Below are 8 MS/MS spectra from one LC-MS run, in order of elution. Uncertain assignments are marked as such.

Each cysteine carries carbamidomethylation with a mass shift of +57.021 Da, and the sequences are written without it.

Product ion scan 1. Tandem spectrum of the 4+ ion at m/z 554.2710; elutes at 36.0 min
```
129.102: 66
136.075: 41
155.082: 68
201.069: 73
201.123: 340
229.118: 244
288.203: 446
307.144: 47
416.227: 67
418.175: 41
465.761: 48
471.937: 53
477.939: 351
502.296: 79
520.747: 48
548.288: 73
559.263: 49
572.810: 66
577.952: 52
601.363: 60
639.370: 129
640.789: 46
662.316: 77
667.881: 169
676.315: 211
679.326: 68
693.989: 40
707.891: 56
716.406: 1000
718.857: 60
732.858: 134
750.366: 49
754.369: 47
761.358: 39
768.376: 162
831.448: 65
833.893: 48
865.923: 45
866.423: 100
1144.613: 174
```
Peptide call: STERETRQEYALAMIQCK (very likely)
Precursor mass error: -0.9 ppm
Bonds covered: 7 of 17
Residues the ladder does not order: S1-E9, I15-Q16, C17-K18
Explained peaks:
```
129.102: 66 y(1)-18
136.075: 41 Imm-Y
155.082: 68 ?
201.069: 73 ?
201.123: 340 ?
229.118: 244 ?
288.203: 446 ?
307.144: 47 y(2)
416.227: 67 ?
418.175: 41 y(3)-17
465.761: 48 ?
471.937: 53 ?
477.939: 351 ?
502.296: 79 ?
520.747: 48 ?
548.288: 73 y(4)
559.263: 49 b(9)^2+
572.810: 66 ?
577.952: 52 ?
601.363: 60 ?
639.370: 129 ?
640.789: 46 b(10)^2+
662.316: 77 ?
667.881: 169 ?
676.315: 211 b(11)^2+
679.326: 68 y(5)
693.989: 40 ?
707.891: 56 ?
716.406: 1000 ?
718.857: 60 ?
732.858: 134 b(12)^2+
750.366: 49 y(6)
754.369: 47 ?
761.358: 39 ?
768.376: 162 b(13)^2+
831.448: 65 ?
833.893: 48 b(14)^2+
865.923: 45 ?
866.423: 100 ?
1144.613: 174 ?
```

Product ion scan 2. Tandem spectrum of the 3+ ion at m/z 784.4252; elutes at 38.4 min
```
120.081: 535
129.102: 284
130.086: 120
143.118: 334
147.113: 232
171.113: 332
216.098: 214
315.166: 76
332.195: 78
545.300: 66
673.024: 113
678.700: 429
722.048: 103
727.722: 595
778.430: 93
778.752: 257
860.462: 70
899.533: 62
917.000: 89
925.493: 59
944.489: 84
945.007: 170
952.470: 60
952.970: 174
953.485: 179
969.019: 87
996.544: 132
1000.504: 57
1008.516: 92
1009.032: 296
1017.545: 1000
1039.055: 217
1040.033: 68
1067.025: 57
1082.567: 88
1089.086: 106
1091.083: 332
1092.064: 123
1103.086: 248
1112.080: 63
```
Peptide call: AVFPSIVGRPRHQGVMVGMGQK (very likely)
Precursor mass error: +1.0 ppm
Bonds covered: 8 of 21
Residues the ladder does not order: A1-V2, I6-G18
Explained peaks:
```
120.081: 535 Imm-F
129.102: 284 y(1)-18
130.086: 120 y(1)-17
143.118: 334 a(2)
147.113: 232 y(1)
171.113: 332 b(2)
216.098: 214 ?
315.166: 76 y(3)-17
332.195: 78 y(3)
545.300: 66 ?
673.024: 113 ?
678.700: 429 y(19)^3+
722.048: 103 ?
727.722: 595 y(20)^3+
778.430: 93 parent-18^3+
778.752: 257 parent-17^3+
860.462: 70 y(16)-17^2+
899.533: 62 ?
917.000: 89 y(17)-17^2+
925.493: 59 y(17)^2+
944.489: 84 ?
945.007: 170 b(18)^2+
952.470: 60 ?
952.970: 174 ?
953.485: 179 ?
969.019: 87 y(18)^2+
996.544: 132 ?
1000.504: 57 ?
1008.516: 92 ?
1009.032: 296 y(19)-17^2+
1017.545: 1000 y(19)^2+
1039.055: 217 b(20)^2+
1040.033: 68 ?
1067.025: 57 ?
1082.567: 88 y(20)-17^2+
1089.086: 106 ?
1091.083: 332 y(20)^2+
1092.064: 123 ?
1103.086: 248 b(21)^2+
1112.080: 63 ?
```

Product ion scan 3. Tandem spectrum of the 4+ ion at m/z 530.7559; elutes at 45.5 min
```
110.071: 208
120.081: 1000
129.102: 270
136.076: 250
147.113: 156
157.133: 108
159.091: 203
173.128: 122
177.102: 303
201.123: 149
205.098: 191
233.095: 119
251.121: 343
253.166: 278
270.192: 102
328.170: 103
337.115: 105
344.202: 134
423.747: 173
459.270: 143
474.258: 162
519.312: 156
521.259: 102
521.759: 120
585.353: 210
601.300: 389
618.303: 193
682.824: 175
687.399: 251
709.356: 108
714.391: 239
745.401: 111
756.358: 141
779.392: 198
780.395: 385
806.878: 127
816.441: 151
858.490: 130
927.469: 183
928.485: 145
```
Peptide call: GFGFVTFETSSDADRAREK (very likely)
Precursor mass error: -1.2 ppm
Bonds covered: 5 of 18
Residues the ladder does not order: G1-F2, G3-V5, T6-F7, T9-E18
Explained peaks:
```
110.071: 208 ?
120.081: 1000 Imm-F
129.102: 270 y(1)-18
136.076: 250 ?
147.113: 156 y(1)
157.133: 108 ?
159.091: 203 ?
173.128: 122 ?
177.102: 303 a(2)
201.123: 149 ?
205.098: 191 b(2)
233.095: 119 ?
251.121: 343 ?
253.166: 278 ?
270.192: 102 ?
328.170: 103 ?
337.115: 105 ?
344.202: 134 ?
423.747: 173 ?
459.270: 143 ?
474.258: 162 ?
519.312: 156 ?
521.259: 102 ?
521.759: 120 ?
585.353: 210 ?
601.300: 389 ?
618.303: 193 y(11)^2+
682.824: 175 y(12)^2+
687.399: 251 ?
709.356: 108 ?
714.391: 239 ?
745.401: 111 ?
756.358: 141 ?
779.392: 198 ?
780.395: 385 ?
806.878: 127 y(14)^2+
816.441: 151 ?
858.490: 130 ?
927.469: 183 ?
928.485: 145 ?
```

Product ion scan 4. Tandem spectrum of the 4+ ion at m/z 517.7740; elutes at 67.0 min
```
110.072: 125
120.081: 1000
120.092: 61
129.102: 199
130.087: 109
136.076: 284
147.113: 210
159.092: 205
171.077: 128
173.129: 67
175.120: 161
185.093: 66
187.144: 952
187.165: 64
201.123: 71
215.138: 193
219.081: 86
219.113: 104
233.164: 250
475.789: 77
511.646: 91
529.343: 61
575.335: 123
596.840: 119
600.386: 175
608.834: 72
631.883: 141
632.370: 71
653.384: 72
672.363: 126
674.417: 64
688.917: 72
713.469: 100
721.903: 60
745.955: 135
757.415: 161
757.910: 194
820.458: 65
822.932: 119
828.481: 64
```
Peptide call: FIYMAVQHYIETLQRR (very likely)
Precursor mass error: -2.7 ppm
Bonds covered: 5 of 15
Residues the ladder does not order: F1-Y3, Q7-R15
Explained peaks:
```
110.072: 125 Imm-H
120.081: 1000 Imm-F
120.092: 61 ?
129.102: 199 ?
130.087: 109 ?
136.076: 284 Imm-Y
147.113: 210 ?
159.092: 205 ?
171.077: 128 ?
173.129: 67 ?
175.120: 161 y(1)
185.093: 66 ?
187.144: 952 ?
187.165: 64 ?
201.123: 71 ?
215.138: 193 ?
219.081: 86 ?
219.113: 104 ?
233.164: 250 a(2)
475.789: 77 ?
511.646: 91 ?
529.343: 61 ?
575.335: 123 ?
596.840: 119 ?
600.386: 175 ?
608.834: 72 ?
631.883: 141 ?
632.370: 71 ?
653.384: 72 ?
672.363: 126 y(10)^2+
674.417: 64 ?
688.917: 72 ?
713.469: 100 ?
721.903: 60 y(11)^2+
745.955: 135 ?
757.415: 161 y(12)^2+
757.910: 194 y(12)^2+ iso1
820.458: 65 ?
822.932: 119 y(13)^2+
828.481: 64 ?
```

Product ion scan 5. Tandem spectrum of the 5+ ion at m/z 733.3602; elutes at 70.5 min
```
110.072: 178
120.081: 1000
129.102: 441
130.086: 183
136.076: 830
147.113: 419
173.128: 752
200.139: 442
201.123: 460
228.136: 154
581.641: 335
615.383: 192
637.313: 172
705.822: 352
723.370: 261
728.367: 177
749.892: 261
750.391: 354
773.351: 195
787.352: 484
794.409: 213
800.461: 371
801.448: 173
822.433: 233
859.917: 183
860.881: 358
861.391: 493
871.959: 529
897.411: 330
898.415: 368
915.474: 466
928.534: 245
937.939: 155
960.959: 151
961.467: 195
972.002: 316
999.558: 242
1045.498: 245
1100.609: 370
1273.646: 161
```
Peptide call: NIQDNRVHCCLYFISPFGHGLRPLDVEFMK (very likely)
Precursor mass error: -2.7 ppm
Bonds covered: 8 of 29
Residues the ladder does not order: N1-I2, Q3-L11, P16-F17, G18-M29
Explained peaks:
```
110.072: 178 Imm-H
120.081: 1000 Imm-F
129.102: 441 y(1)-18
130.086: 183 y(1)-17
136.076: 830 Imm-Y
147.113: 419 y(1)
173.128: 752 internal IS-28
200.139: 442 a(2)
201.123: 460 internal IS
228.136: 154 b(2)
581.641: 335 y(15)^3+
615.383: 192 ?
637.313: 172 ?
705.822: 352 b(11)^2+
723.370: 261 ?
728.367: 177 ?
749.892: 261 y(13)^2+
750.391: 354 y(13)^2+ iso1
773.351: 195 ?
787.352: 484 b(12)^2+
794.409: 213 ?
800.461: 371 ?
801.448: 173 ?
822.433: 233 b(7)-18
859.917: 183 ?
860.881: 358 b(13)^2+
861.391: 493 ?
871.959: 529 y(15)^2+
897.411: 330 ?
898.415: 368 ?
915.474: 466 y(16)^2+
928.534: 245 ?
937.939: 155 ?
960.959: 151 b(15)^2+
961.467: 195 y(8)-17
972.002: 316 y(17)^2+
999.558: 242 ?
1045.498: 245 ?
1100.609: 370 ?
1273.646: 161 ?
```

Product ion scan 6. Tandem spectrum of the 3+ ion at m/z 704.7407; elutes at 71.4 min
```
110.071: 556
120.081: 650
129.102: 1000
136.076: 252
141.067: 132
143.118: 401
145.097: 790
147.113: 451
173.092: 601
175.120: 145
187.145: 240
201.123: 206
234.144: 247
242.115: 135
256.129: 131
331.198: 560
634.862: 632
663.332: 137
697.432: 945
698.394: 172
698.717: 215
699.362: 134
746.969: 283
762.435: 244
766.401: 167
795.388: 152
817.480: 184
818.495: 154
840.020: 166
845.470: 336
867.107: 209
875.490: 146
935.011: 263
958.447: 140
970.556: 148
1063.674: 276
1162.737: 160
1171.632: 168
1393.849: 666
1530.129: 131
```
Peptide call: TASSSSVVPYLPRLPLLPSK (very likely)
Precursor mass error: +0.6 ppm
Bonds covered: 7 of 19
Protein match: Tyrosine-protein kinase ABL2 (Abl2, Q4JIM5)
Residues the ladder does not order: T1-A2, S6-V7, P9-L17
Explained peaks:
```
110.071: 556 ?
120.081: 650 ?
129.102: 1000 y(1)-18
136.076: 252 Imm-Y
141.067: 132 ?
143.118: 401 ?
145.097: 790 a(2)
147.113: 451 y(1)
173.092: 601 b(2)
175.120: 145 ?
187.145: 240 ?
201.123: 206 ?
234.144: 247 y(2)
242.115: 135 b(3)-18
256.129: 131 ?
331.198: 560 y(3)
634.862: 632 ?
663.332: 137 ?
697.432: 945 y(12)^2+
698.394: 172 ?
698.717: 215 ?
699.362: 134 ?
746.969: 283 y(13)^2+
762.435: 244 ?
766.401: 167 ?
795.388: 152 ?
817.480: 184 ?
818.495: 154 ?
840.020: 166 y(15)^2+
845.470: 336 ?
867.107: 209 ?
875.490: 146 ?
935.011: 263 ?
958.447: 140 ?
970.556: 148 y(18)^2+
1063.674: 276 ?
1162.737: 160 ?
1171.632: 168 ?
1393.849: 666 y(12)
1530.129: 131 ?
```

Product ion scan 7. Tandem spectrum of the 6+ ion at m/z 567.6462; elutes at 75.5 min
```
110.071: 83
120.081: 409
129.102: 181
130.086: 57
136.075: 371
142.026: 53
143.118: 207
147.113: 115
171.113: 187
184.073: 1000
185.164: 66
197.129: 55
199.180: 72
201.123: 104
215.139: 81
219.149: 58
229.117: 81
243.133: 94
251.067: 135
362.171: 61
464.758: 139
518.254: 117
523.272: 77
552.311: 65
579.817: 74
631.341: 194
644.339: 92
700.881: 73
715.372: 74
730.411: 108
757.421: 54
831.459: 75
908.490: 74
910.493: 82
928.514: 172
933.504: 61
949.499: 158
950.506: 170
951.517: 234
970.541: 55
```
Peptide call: VGAGAPVYLAAVLEYLTAEILELAGNAARDNKK (toss-up)
Explained peaks:
```
110.071: 83 ?
120.081: 409 ?
129.102: 181 a(2)
130.086: 57 y(1)-17
136.075: 371 Imm-Y
142.026: 53 ?
143.118: 207 ?
147.113: 115 y(1)
171.113: 187 ?
184.073: 1000 ?
185.164: 66 ?
197.129: 55 ?
199.180: 72 ?
201.123: 104 ?
215.139: 81 ?
219.149: 58 ?
229.117: 81 ?
243.133: 94 ?
251.067: 135 ?
362.171: 61 ?
464.758: 139 ?
518.254: 117 ?
523.272: 77 ?
552.311: 65 b(7)
579.817: 74 ?
631.341: 194 ?
644.339: 92 ?
700.881: 73 ?
715.372: 74 b(8)
730.411: 108 ?
757.421: 54 ?
831.459: 75 ?
908.490: 74 ?
910.493: 82 ?
928.514: 172 ?
933.504: 61 ?
949.499: 158 ?
950.506: 170 y(26)^3+
951.517: 234 ?
970.541: 55 b(11)
```

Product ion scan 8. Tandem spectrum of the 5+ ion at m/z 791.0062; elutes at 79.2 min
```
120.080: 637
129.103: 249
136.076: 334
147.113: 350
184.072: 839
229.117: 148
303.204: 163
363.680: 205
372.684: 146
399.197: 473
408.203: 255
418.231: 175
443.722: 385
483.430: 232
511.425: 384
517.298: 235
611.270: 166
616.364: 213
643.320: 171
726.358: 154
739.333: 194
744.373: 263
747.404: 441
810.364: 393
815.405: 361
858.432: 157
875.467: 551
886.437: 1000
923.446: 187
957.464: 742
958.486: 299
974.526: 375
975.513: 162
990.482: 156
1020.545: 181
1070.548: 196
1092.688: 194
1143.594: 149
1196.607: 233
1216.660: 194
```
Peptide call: RGTGGVDTAAVGGVFDVSNADRLGFSEVELVQMVVDGVK (very likely)
Precursor mass error: +2.6 ppm
Bonds covered: 14 of 38
Residues the ladder does not order: R1-D7, V11-V17, S18-V28, E29-L30, G37-V38
Explained peaks:
```
120.080: 637 Imm-F
129.103: 249 y(1)-18
136.076: 334 ?
147.113: 350 y(1)
184.072: 839 ?
229.117: 148 internal EV
303.204: 163 y(3)
363.680: 205 b(8)-18^2+
372.684: 146 b(8)^2+
399.197: 473 b(9)-18^2+
408.203: 255 b(9)^2+
418.231: 175 y(4)
443.722: 385 b(10)^2+
483.430: 232 ?
511.425: 384 ?
517.298: 235 y(5)
611.270: 166 ?
616.364: 213 y(6)
643.320: 171 b(7)
726.358: 154 b(8)-18
739.333: 194 ?
744.373: 263 b(8)
747.404: 441 y(7)
810.364: 393 ?
815.405: 361 b(9)
858.432: 157 y(8)-17
875.467: 551 y(8)
886.437: 1000 b(10)
923.446: 187 ?
957.464: 742 ?
958.486: 299 ?
974.526: 375 y(9)
975.513: 162 ?
990.482: 156 ?
1020.545: 181 ?
1070.548: 196 ?
1092.688: 194 ?
1143.594: 149 ?
1196.607: 233 y(22)^2+
1216.660: 194 y(11)
```

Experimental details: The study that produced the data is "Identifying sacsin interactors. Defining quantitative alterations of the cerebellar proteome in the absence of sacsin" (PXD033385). The study covers Homo sapiens and Mus musculus. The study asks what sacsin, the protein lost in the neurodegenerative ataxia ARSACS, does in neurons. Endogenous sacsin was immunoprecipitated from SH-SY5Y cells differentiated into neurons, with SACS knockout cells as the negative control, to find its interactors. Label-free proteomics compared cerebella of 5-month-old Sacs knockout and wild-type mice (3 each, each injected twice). Recorded for this sample: strain: C57BL/6; material: cerebellum; genotype: wild type; extract: whole tissue lysate (8 M urea); method: Orbitrap Exploris 480. Proteins were proteolysed with trypsin. The peptide ions were fragmented by HCD.